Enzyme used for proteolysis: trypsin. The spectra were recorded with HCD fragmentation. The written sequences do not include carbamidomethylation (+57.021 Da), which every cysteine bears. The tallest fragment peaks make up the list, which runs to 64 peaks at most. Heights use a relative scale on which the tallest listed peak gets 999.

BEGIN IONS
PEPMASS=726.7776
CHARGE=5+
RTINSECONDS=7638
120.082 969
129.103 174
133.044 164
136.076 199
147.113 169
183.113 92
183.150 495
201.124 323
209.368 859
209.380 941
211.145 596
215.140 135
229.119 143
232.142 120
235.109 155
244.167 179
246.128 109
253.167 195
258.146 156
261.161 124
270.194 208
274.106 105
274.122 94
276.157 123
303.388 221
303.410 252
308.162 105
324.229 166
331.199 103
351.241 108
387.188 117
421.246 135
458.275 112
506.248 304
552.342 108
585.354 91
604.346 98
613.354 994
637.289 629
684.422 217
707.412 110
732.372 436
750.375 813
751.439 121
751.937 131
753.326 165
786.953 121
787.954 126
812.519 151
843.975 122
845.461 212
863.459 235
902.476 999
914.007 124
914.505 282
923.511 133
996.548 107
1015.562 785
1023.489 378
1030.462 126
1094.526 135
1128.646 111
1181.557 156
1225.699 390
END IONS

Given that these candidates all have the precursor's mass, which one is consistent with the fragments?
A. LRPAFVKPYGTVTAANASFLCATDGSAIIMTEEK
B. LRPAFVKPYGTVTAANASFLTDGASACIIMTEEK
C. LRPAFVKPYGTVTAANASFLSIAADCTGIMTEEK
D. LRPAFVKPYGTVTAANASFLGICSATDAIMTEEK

LRPAFVKPYGTVTAANASFLTDGASACIIMTEEK, candidate B.

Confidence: 0.99
Peaks accounted for:
147.11: y1 +K
276.16: y2 +E
506.25: y4 +TE
637.29: y5 +M
750.38: y6 +I
863.46: y7 +I
1023.49: y8 +C
1094.53: y9 +A
1181.56: y10 +S
270.19: b2 +LR
585.35: b5 +PAF
684.42: b6 +V
812.52: b7 +K
751.44: b14^2
786.95: b15^2 +A
843.98: b16^2 +N
996.55: b19^2 +ASF
129.10: y1-H2O
258.15: y2-H2O
387.19: y3-H2O
253.17: b2-NH3
914.01: b18-H2O^2
274.11: int TDG
120.08: imm(F)
133.04: imm(C(cam))
136.08: imm(Y)
751.94: b14^2 13C